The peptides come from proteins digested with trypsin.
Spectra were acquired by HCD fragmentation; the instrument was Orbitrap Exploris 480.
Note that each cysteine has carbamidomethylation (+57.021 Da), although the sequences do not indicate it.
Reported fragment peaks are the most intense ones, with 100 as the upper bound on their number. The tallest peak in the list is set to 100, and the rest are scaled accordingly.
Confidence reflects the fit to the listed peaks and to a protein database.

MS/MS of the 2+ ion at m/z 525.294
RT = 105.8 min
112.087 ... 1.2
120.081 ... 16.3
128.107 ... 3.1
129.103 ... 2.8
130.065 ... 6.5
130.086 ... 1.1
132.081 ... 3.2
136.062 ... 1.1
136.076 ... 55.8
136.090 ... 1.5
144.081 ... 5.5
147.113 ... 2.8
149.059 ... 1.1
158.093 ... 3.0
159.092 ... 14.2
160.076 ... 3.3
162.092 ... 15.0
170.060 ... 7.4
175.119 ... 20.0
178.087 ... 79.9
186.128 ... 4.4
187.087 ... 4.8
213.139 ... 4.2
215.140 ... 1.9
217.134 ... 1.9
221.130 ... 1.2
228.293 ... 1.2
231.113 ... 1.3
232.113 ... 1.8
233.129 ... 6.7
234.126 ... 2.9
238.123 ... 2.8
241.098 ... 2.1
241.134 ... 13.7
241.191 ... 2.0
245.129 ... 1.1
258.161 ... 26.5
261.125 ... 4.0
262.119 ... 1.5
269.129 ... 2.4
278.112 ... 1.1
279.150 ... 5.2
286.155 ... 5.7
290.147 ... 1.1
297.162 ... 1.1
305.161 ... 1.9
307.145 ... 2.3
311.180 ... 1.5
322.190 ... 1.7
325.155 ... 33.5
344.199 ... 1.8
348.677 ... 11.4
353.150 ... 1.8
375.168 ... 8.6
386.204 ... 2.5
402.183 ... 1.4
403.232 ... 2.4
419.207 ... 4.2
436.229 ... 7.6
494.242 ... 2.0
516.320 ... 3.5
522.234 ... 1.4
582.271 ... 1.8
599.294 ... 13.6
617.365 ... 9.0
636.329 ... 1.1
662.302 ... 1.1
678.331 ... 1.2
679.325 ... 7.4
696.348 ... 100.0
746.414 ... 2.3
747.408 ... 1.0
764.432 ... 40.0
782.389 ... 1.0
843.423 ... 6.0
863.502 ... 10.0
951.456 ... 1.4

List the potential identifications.
#1 WVFTILDR | firm, 99%

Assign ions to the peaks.
| m/z | ion |
|---|---|
| 112.087 | R-NH3 immonium |
| 120.081 | F immonium |
| 158.093 | y1-NH3 |
| 159.092 | W immonium |
| 175.119 | y1 |
| 258.161 | a2 |
| 286.155 | b2 |
| 290.147 | y2 |
| 386.204 | y3-NH3 |
| 403.232 | y3 |
| 516.320 | y4 |
| 617.365 | y5 |
| 746.414 | y6-H2O |
| 747.408 | y6-NH3 |
| 764.432 | y6 |
| 863.502 | y7 |

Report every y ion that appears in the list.
y1, y2, y3, y4, y5, y6 and y7.

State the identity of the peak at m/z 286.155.
That peak, m/z 286.155, is b2: the first 2 residues (WV), charge 1+.

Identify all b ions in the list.
b2.